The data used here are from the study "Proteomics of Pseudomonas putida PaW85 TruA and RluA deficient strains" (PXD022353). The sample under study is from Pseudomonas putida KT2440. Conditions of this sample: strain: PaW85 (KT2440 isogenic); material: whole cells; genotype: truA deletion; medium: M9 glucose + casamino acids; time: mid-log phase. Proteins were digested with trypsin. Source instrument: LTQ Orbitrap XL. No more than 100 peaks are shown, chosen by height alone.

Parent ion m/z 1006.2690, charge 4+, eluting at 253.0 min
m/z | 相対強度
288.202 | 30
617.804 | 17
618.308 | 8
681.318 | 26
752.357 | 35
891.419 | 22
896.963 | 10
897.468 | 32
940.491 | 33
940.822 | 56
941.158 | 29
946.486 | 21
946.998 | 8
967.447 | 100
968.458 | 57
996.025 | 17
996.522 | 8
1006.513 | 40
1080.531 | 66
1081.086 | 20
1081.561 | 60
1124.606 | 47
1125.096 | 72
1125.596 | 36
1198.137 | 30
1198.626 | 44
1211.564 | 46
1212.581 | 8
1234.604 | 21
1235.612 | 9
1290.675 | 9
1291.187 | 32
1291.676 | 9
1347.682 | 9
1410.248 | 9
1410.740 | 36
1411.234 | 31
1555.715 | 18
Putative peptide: LSMAGLEVDSVTPAAGQFSGIVVGEILATEQHPDADKLR, toss-up, 60%
Fragment ions:
* 288.202 = y2+
* 896.963 = y16++
* 940.491 = y27+++
* 940.822 = y27+++ isotope
* 941.158 = y27+++ 2nd isotope
* 946.486 = y17++
* 996.025 = y18++
* 996.522 = y18++ isotope
* 1081.086 = y20++
* 1124.606 = y21++
* 1198.137 = y22++
* 1290.675 = y24++
* 1410.248 = y27++
Looks chimeric with: AFADKQETPFVLIDTQMISQAYDDLR (3+, m/z 1005.83): y5+ 681.318, y6+ 752.357, b8+ 891.419, y8+ 967.447, y9+ 1080.531, b11+ 1234.604, y13+ 1555.715